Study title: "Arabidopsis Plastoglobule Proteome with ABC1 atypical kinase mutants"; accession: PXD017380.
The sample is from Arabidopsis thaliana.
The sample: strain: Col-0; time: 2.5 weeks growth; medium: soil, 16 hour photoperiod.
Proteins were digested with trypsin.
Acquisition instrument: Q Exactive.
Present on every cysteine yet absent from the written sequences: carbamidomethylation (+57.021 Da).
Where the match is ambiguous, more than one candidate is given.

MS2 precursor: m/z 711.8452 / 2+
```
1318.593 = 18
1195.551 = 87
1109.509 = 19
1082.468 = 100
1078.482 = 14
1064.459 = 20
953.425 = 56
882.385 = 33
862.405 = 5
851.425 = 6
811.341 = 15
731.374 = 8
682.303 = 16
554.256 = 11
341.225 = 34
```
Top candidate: NLIEAAEQDYEK
Probability: 99%
PTMs: none
Theoretical neutral mass: 1421.6674 Da
Bond coverage: 7 of 11
Assignments: 1082.468 is y9, 1195.551 is y10, 953.425 is y8, 341.225 is b3, 882.385 is y7, 1064.459 is y9-18, 682.303 is y5, 811.341 is y6, 554.256 is y4, 851.425 is b8-18